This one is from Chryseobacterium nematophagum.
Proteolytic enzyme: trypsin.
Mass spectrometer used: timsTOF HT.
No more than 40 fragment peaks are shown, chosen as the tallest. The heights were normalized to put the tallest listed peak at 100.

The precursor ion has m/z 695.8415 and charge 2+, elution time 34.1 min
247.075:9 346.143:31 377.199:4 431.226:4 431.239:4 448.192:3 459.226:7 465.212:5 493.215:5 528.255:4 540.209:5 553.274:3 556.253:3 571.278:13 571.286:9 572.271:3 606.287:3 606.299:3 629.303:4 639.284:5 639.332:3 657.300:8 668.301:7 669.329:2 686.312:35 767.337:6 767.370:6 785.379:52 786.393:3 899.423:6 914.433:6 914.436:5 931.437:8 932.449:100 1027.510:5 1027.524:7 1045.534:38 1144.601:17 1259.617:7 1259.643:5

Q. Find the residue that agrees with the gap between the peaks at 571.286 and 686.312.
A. Gap of 115.026 observed, consistent with residue mass 115.027 for aspartate (D).

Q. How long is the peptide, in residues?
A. A total of 12 residues.

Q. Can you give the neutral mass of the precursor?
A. 1389.668 Da; that is (m/z − 1.00728) times 2.

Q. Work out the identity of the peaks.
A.
| m/z | ion |
|---|---|
| 247.075 | b(2) |
| 346.143 | b(3) |
| 377.199 | y(3) |
| 459.226 | b(4) |
| 553.274 | y(5)-H2O |
| 571.286 | y(5) |
| 606.299 | b(5) |
| 668.301 | y(6)-H2O |
| 686.312 | y(6) |
| 767.370 | y(7)-H2O |
| 785.379 | y(7) |
| 914.436 | y(8)-H2O |
| 932.449 | y(8) |
| 1027.524 | y(9)-H2O |
| 1045.534 | y(9) |
| 1144.601 | y(10) |
| 1259.617 | y(11) |

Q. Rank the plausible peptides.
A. MDVIFVDGHTEK, probability 0.99

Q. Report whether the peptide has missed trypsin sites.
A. Missed sites: 0.

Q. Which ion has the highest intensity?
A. Peak m/z 932.449 -> y(8): the last 8 residues (FVDGHTEK), charge 1+.

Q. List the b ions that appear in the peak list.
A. b2, b3, b4 and b5.